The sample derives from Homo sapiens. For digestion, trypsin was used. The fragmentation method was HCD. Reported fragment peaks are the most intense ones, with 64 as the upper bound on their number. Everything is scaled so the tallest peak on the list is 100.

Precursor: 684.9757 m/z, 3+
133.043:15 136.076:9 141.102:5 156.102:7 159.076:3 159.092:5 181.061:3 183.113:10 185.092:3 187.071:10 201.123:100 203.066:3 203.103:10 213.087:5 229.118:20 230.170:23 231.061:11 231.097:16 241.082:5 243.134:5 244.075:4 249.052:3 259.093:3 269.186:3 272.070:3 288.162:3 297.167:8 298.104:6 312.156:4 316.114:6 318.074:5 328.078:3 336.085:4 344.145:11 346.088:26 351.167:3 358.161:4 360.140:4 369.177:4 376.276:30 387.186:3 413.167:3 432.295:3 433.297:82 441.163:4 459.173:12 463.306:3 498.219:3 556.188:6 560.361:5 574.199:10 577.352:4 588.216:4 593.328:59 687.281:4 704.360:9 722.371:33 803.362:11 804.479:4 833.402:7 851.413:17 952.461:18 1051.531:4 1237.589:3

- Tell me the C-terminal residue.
  Lysine, written K.

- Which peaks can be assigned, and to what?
  133.043  immonium C(cam)
159.076  internal EG-CO
187.071  internal EG
201.123  a(2)
203.066  internal DD-CO
203.103  internal TE-CO
213.087  internal TE-H2O
229.118  b(2)
230.170  whole tag
231.061  internal DD
231.097  internal TE
241.082  internal EE-H2O
243.134  internal LE
259.093  internal EE
297.167  y(3)++
298.104  internal EGE-H2O
316.114  internal EGE
344.145  b(3)
346.088  internal DDD
358.161  internal DLE
360.140  internal TEE
376.276  y(1)
387.186  internal GEVT
433.297  y(2)
441.163  b(4)-H2O
459.173  b(4)
556.188  b(5)-H2O
574.199  b(5)
593.328  y(3)
687.281  b(6)
704.360  y(4)-H2O
722.371  y(4)
833.402  y(5)-H2O
851.413  y(5)
952.461  y(6)
1051.531  y(7)
1237.589  y(9)

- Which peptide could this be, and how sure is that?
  {"DIDDDLEGEVTEEC[Carbamidomethyl]GK[TMT6plex]": 0.99}